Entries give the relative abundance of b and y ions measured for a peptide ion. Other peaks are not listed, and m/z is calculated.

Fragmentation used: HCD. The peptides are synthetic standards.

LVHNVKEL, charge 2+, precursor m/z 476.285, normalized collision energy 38
132.102 67 y1
213.160 16 b2
261.145 6 y2
346.216 4 b6++
350.219 93 b3
370.208 100 y6++
389.239 56 y3
410.737 7 b7++
419.743 14 y7++
464.262 86 b4
488.308 15 y4
563.330 45 b5
602.351 28 y5
691.425 3 b6
739.410 36 y6
820.468 4 b7
838.478 5 y7

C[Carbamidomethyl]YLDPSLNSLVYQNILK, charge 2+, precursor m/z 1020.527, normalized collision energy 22
147.113 5 y1
260.197 8 y2
324.101 39 b2
373.281 2 y3
437.185 34 b3
487.324 9 y4
552.212 95 b4
615.382 9 y5
649.265 3 b5
736.297 3 b6
744.925 33 y13++
778.446 30 y6
802.438 13 y14++
849.381 15 b7
858.980 16 y15++
877.514 14 y7
940.512 2 y16++
963.424 7 b8
990.598 6 y8
1050.456 3 b9
1077.630 11 y9
1163.540 6 b10
1191.673 23 y10
1262.609 14 b11
1304.757 4 y11
1391.789 6 y12
1425.672 3 b12
1488.842 100 y13
1553.730 3 b13
1603.869 32 y14
1716.953 9 y15
1780.857 5 b15
1893.942 2 b16

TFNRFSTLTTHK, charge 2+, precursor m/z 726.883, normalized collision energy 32
147.113 29 y1
249.123 8 b2
284.172 72 y2
385.219 26 y3
484.253 3 b8++
486.267 20 y4
519.267 9 b4
534.777 4 b9++
599.351 4 y5
653.831 32 b11++
666.336 5 b5
700.399 8 y6
753.368 6 b6
787.431 7 y7
854.416 18 b7
934.499 8 y8
967.500 32 b8
1068.547 39 b9
1169.595 100 b10
1306.654 23 b11

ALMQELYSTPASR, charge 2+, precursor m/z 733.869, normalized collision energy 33
175.119 10 y1
185.128 30 b2
262.151 4 y2
316.169 8 b3
333.188 8 y3
391.196 1 y7++
430.241 47 y4
444.228 5 b4
531.289 24 y5
573.270 13 b5
576.288 2 y10++
618.321 72 y6
641.808 1 y11++
686.354 4 b6
781.384 100 y7
849.417 2 b7
894.468 63 y8
1023.511 56 y9
1134.550 10 b10
1151.569 29 y10
1205.587 3 b11
1282.610 11 y11

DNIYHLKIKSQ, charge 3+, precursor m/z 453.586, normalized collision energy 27
147.076 8 y1
230.077 43 b2
234.108 8 y2
238.147 1 y4++
302.195 4 y5++
343.161 4 b3
358.737 6 y6++
362.203 6 y3
427.266 34 y7++
475.287 14 y4
508.798 100 y8++
563.324 1 b9++
565.340 71 y9++
603.382 7 y5
622.362 7 y10++
643.283 1 b5
716.466 7 y6
756.367 1 b6
853.525 2 y7
1016.589 1 y8